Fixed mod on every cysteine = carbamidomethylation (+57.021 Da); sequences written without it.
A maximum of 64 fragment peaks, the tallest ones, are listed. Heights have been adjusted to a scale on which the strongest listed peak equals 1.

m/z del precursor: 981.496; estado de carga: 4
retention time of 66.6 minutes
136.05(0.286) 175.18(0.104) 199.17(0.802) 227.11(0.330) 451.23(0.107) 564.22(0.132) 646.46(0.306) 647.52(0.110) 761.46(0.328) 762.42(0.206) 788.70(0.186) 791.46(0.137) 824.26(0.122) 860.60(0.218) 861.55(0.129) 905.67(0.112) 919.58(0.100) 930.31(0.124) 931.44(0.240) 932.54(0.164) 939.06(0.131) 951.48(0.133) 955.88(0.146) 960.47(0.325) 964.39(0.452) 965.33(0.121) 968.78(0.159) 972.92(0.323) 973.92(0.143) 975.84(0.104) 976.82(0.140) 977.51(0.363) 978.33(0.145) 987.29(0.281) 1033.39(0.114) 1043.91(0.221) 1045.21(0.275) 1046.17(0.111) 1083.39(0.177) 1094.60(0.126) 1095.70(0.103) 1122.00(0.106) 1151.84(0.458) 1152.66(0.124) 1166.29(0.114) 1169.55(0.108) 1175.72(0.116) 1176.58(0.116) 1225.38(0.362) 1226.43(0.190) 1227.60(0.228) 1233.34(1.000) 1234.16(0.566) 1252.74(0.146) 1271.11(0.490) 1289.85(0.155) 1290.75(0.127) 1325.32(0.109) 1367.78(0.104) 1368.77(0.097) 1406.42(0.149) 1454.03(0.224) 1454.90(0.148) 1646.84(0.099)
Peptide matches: {"ILGDYDIKVEQAEFSELNLVAHADGTYAVDMQVLR": 0.99}
Modifications: none
Calculated monoisotopic mass: 3921.9459 Da
Intensity explained: 59%
Bonds covered: 21 of 34
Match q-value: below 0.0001
Protein: Synapsin-2 (Syn2, Q64332)
Location: 136-170
Observed mass: 3921.955 Da
Fragment annotation: 175.18 y1, 646.46 y5, 761.46 y6, 860.60 y7, 931.44 y8, 1094.60 y9, 1252.74 y11, 1367.78 y12, 788.70 y14(2+), 1646.84 y15, 824.26 y15(2+), 930.31 y17(2+), 987.29 y18(2+), 1043.91 y19(2+), 1151.84 y21(2+), 1225.38 y22(2+), 1289.85 y23(2+), 1325.32 y24(2+), 1454.03 y26(2+), 1175.72 y31(3+), 1233.34 y33(3+), 1271.11 y34(3+), 227.11 b2, 919.58 b16(2+), 1033.39 b18(2+), 1406.42 b26-H2O(2+), 199.17 a2, 136.05 immonium Y, 647.52 y5 isotope, 762.42 y6 isotope, 861.55 y7 isotope, 932.54 y8 isotope, 1095.70 y9 isotope, 1368.77 y12 isotope

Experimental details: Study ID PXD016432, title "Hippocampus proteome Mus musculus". Sample species: Mus musculus. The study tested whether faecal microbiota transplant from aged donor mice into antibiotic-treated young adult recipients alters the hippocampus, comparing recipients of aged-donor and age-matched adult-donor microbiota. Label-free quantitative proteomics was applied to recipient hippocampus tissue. The proteins had been digested by trypsin. The spectra come from Orbitrap Fusion ETD, and fragmentation was by HCD. Low-resolution MS/MS; allow 0.5 m/z on fragment masses.